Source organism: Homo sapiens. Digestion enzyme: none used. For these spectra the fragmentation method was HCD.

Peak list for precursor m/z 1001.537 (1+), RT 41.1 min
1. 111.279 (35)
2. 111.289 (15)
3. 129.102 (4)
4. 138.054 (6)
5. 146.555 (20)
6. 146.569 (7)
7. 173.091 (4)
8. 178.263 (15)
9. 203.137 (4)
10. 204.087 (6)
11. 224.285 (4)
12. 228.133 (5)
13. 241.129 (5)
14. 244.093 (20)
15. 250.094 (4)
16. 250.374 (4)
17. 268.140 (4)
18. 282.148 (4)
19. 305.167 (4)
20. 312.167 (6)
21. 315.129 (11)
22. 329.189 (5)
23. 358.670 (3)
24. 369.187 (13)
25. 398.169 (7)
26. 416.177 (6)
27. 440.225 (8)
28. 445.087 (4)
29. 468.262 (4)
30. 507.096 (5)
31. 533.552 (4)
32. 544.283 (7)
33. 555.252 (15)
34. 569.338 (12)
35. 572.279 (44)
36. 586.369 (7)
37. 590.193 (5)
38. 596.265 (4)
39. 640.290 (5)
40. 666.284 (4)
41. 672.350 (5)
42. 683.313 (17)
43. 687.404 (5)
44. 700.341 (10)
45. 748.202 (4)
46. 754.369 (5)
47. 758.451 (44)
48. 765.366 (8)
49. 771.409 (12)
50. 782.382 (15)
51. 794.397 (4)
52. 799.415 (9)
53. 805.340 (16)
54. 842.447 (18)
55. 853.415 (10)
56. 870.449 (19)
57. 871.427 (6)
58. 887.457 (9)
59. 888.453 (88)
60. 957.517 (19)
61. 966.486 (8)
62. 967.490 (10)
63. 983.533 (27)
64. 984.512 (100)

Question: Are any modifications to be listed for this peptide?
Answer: No, there is none to report.

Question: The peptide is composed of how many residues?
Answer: Number of residues: 9.

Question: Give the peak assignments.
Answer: 203.137 is y2, 586.369 is y5, 687.404 is y6, 758.451 is y7, 244.093 is b2, 315.129 is b3, 416.177 is b4, 572.279 is b5, 700.341 is b6, 799.415 is b7, 870.449 is b8, 569.338 is y5-NH3, 398.169 is b4-H2O, 555.252 is b5-NH3, 683.313 is b6-NH3, 782.382 is b7-NH3, 853.415 is b8-NH3, 544.283 is a5, 771.409 is a7, 842.447 is a8, 983.533 is precursor-H2O, 984.512 is precursor-NH3, 173.091 is int. AT, 228.133 is int. QV

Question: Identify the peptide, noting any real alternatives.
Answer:
1) NEATRQVAL - firm

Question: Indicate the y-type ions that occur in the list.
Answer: y2, y5, y6 and y7.

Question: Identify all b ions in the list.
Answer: b2, b3, b4, b5, b6, b7 and b8.